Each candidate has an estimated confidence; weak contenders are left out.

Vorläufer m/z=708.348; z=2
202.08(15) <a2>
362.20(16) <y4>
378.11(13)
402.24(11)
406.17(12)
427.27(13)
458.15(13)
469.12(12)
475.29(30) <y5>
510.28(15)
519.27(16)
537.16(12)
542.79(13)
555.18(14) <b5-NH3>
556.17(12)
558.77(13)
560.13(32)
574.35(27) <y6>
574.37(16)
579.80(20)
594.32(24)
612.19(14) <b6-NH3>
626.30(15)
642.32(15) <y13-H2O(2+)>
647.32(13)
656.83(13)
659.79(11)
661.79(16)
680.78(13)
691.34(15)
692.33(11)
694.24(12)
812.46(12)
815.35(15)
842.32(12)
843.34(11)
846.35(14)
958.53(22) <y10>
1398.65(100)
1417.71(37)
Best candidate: NDNNNGNVVISGAK (probable, 90%)
Theoretical neutral mass: 1414.6801 Da
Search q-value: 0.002
From protein: Malonyl CoA-acyl carrier protein transacylase (CCNA_01746, A0A0H3C853)
Residues: 164-177
Taxon: Caulobacter vibrioides
Observed mass: 1414.681 Da
Termini: one end was not made by the enzyme
Residues the ladder does not order: N1-N4, N5-V8, S11-K14

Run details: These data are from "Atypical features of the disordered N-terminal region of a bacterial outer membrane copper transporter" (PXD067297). The sample was taken from Caulobacter vibrioides NA1000. The sample: strain: NA1000; medium: PYE. Protease: trypsin. Measurements were performed with timsTOF Pro as the instrument.